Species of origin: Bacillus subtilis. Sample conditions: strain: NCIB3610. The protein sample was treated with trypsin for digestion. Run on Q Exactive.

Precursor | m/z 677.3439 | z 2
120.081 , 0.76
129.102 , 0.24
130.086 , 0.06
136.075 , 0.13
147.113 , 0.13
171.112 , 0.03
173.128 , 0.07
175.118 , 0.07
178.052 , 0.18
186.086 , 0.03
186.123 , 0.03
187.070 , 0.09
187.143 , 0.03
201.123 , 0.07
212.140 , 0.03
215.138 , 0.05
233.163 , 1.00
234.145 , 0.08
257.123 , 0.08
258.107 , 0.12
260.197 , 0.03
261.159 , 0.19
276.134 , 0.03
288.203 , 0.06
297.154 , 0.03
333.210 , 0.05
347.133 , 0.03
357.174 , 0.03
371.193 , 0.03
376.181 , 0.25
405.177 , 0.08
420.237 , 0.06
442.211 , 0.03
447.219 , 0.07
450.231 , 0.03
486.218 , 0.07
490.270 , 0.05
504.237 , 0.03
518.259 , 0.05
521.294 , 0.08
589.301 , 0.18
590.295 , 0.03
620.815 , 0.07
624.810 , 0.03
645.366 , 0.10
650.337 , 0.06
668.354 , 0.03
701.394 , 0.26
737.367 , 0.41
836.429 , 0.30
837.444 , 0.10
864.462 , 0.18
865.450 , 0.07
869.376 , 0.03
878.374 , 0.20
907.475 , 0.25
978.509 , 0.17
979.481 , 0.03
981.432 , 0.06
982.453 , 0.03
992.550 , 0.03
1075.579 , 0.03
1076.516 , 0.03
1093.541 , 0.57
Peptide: FIDAAVSETSVSK (probable)
Modified residues: none
Molecular formula: C59H96N14O22
Precursor error: -6.7 ppm
Share of listed intensity explained: 66%
Backbone bonds with an ion: 11 of 12
Protein match: ComE operon protein 4 (comER, P39696)
Location: 183-195
Organism: Bacillus subtilis
Observed mass: 1352.673 Da
Fragment assignments: F immonium 120.081, y1-H2O 129.102, y1-NH3 130.086, y1 147.113, internal-AV 171.112, internal-DA 187.070, a2 233.163, y2 234.145, internal-DAA 258.107, b2 261.159, y3 333.210, internal-DAAV 357.174, internal-IDAA 371.193, b3 376.181, y4 420.237, b4 447.219, b5 518.259, y5 521.294, y6 650.337, prec-H2O^2 668.354, y7 737.367, y8 836.429, y9 907.475, y10 978.509, y11-NH3 1076.516, y11 1093.541